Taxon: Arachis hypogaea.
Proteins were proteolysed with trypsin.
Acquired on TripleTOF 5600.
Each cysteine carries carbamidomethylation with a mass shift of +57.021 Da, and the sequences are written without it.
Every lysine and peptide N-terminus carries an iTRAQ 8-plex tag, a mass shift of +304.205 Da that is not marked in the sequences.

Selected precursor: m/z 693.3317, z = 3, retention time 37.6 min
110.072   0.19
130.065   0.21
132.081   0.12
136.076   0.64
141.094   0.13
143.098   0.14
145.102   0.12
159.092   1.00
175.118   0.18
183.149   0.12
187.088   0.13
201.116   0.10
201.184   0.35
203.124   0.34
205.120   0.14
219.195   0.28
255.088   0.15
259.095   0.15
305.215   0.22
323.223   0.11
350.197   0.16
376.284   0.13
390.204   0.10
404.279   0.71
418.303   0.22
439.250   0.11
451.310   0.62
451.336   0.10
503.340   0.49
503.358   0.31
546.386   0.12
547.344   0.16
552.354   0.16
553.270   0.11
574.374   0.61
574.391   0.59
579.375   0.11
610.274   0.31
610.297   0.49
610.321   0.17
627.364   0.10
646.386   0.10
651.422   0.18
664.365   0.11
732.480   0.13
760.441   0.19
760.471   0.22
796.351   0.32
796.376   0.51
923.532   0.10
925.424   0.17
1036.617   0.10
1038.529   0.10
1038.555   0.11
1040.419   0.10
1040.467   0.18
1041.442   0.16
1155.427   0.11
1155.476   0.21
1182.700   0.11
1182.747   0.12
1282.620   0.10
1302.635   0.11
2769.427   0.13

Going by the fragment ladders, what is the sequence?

From precursor m/z 693.3317 and charge 3+, the neutral mass comes to 2076.973 Da.

y series, reading in from the C-terminus, initial value water plus a proton (19.018):
y1 175.118: +156.100 = R
y3 390.204: +215.086 = a gap, perhaps N + T, or Q + S
y4 553.270: +163.066 = Y
y5 610.297: +57.027 = G
y6 796.376: +186.079 = W
y7 925.424: +129.048 = E
y9 1155.476: +230.052 = possibly D + D
Delta (MH+ - last y): 922.50 = a stretch that the mass alone does not identify

The b ions, taken from the N-terminus, build up from a proton (1.007):
b1 404.279: +403.272 = V with the terminal +304.21
b2 503.358: +99.079 = V
b3 574.391: +71.033 = A
b4 760.471: +186.080 = W
b5 923.532: +163.061 = Y
b6 1038.555: +115.023 = D
b8 1282.620: +244.065 = a gap, perhaps D + E

The complement of y 925.424 lies 115.01 from b 1038.555: possibly D

So far the sequence reads VVAWYD<115.01>EWGY<215.086>R, with masses in place of the unread parts.

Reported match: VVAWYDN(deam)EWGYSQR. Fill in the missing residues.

115.01 Da is N(deam), whose residues add up to 115.027.
215.086 Da is SQ, whose residues add up to 215.091.
Peptide mass: 2076.985 Da (calculated).

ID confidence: near certain
Ions assigned: immonium Y (136.076) | immonium W (159.092) | y1 (175.118) | intact tag (305.215) | a1 (376.284) | y3 (390.204) | b1 (404.279) | b2 (503.358) | a3 (546.386) | y4 (553.270) | b3 (574.391) | y5 (610.297) | b4 (760.471) | y6 (796.376) | b5 (923.532) | y7 (925.424) | b6 (1038.555) | y9 (1155.476) | b8 (1282.620)